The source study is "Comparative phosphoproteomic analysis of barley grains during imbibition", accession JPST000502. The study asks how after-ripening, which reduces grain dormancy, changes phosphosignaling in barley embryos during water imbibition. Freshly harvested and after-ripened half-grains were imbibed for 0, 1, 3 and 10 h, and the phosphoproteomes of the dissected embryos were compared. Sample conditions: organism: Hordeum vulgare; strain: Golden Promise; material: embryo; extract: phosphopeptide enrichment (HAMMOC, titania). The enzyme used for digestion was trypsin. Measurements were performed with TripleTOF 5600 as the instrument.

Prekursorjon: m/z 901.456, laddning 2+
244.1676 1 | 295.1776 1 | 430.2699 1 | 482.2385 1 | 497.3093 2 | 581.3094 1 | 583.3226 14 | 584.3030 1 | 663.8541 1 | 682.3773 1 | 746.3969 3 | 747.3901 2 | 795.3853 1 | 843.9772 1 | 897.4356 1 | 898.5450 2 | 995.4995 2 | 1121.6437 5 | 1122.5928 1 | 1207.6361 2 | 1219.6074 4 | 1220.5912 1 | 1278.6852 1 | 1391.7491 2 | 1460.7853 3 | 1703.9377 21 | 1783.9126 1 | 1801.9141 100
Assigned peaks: 244.17 (y2), 1219.61 (y11), 583.32 (b5), 795.39 (b7), 1207.64 (b11), 1278.69 (b12), 1391.75 (b13), 497.31 (y5-H3PO4), 1460.79 (b14-H3PO4), 1801.91 (p)
Hits:
#1 RTLPDPDAEVIALS(+79.97)PK, 0.90
PTMs: phosphorylation on S14 | Molecular formula: C76H129N20O28P | Calculated mass: 1800.9023 Da | Explained intensity: 73% | Bonds covered: 6 of 15 | Order not fixed by the main ion series: R1-D5, P6-D7, A8-I11, P15-K16